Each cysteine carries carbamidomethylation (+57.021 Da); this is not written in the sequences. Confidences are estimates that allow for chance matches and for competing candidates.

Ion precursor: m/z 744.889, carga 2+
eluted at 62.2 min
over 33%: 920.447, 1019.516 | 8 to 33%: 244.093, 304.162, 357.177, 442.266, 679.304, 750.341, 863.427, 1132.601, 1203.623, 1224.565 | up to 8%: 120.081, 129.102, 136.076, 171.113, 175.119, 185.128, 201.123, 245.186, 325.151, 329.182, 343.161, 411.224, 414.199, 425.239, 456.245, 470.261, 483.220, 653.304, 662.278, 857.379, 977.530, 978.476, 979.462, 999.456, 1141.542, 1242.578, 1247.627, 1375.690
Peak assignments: 175.12 (y1 +R), 304.16 (y2 +E), 679.30 (y5 +PYD), 750.34 (y6 +A), 863.43 (y7 +I), 920.45 (y8 +G), 1019.52 (y9 +V), 1132.60 (y10 +L), 1247.63 (y11 +D), 1375.69 (y13 +GA), 171.11 (b2 +LG), 357.18 (b4 +AD), 470.26 (b5 +L), 662.28 (y5-NH3), 329.18 (a4), 442.27 (a5), 185.13 (int(IA)), 244.09 (int(GAD)), 136.08 (immonium Y)
Match: LGADLVGIAPYDER
Probability correct: 99%
Other contenders: nothing close
PTMs: none | Intensity explained: 75% | Cleavages seen: 11 of 13 | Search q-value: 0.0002 | Termini: one end was not made by the enzyme

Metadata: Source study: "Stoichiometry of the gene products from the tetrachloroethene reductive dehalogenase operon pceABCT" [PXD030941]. Digestion enzyme: trypsin. The experiment used Orbitrap Exploris 480 as its mass spectrometer.